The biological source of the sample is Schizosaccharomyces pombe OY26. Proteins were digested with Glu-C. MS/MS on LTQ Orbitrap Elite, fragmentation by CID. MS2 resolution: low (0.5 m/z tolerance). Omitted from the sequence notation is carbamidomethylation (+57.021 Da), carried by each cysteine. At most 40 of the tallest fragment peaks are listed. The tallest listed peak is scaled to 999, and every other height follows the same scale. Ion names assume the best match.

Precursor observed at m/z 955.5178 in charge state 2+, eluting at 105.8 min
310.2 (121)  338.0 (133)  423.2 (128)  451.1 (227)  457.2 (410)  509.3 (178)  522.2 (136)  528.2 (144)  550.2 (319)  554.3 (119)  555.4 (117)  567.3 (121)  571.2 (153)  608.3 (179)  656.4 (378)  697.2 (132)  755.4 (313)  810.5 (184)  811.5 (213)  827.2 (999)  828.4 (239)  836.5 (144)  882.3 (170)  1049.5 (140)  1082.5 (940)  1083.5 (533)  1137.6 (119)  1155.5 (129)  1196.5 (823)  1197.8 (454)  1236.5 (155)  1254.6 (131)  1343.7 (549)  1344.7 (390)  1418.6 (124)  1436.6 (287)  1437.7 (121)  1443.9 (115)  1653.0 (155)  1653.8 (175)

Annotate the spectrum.
338.0: b3-NH3 | 451.1: b4-NH3 | 457.2: y4 | 528.2: y5 | 550.2: b5-NH3 | 567.3: b5 | 656.4: y6 | 697.2: b6-NH3 | 755.4: y7 | 810.5: b7-H2O | 827.2: y15²⁺ | 828.4: b7 | 1082.5: y10 | 1083.5: y10+i | 1137.6: b10-H2O | 1155.5: b10 | 1196.5: y11 | 1236.5: b11-H2O | 1254.6: b11 | 1343.7: y12 | 1344.7: y12+i | 1436.6: b13-NH3 | 1437.7: b13-NH3+i | 1653.0: y15 | 1653.8: y15+i

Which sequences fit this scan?
QEPLVFNPTEVKAPLVE [99%]

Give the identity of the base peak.
At m/z 827.2: y15²⁺, corresponding to the last 15 residues (PLVFNPTEVKAPLVE), charge 2+.